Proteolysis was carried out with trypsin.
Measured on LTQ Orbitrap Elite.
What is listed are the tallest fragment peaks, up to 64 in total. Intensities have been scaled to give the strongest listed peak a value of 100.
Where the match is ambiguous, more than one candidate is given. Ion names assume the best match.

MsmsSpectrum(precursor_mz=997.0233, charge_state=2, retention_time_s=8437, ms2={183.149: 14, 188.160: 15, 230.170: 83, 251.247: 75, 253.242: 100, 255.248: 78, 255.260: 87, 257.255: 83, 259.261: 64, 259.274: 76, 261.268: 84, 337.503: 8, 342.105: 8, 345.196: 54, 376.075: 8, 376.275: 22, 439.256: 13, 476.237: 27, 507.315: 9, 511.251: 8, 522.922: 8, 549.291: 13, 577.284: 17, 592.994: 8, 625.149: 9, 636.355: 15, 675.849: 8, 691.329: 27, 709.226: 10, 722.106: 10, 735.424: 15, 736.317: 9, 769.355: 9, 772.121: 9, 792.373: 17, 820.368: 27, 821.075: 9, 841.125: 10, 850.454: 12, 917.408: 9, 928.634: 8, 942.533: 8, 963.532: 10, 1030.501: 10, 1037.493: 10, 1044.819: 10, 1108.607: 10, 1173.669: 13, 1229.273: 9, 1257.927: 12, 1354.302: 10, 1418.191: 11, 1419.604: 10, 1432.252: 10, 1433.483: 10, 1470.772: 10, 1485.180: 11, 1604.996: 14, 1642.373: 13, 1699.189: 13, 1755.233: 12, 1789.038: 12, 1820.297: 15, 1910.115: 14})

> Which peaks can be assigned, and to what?
376.275 y_1 +K(tmt), 507.315 y_2 +M, 636.355 y_3 +E, 735.424 y_4 +V, 850.454 y_5 +D, 963.532 y_6 +I, 1173.669 y_8 +PI, 345.196 b_1 +(tmt)-D, 476.237 b_2 +M, 577.284 b_3 +T, 691.329 b_4 +N, 820.368 b_5 +E, 1030.501 b_7 +PI, 549.291 a_3, 792.373 a_5, 230.170 whole tag

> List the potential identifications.
(tmt)-DMTNEPIIDVEMK(tmt) (0.99)

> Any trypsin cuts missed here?
No, none.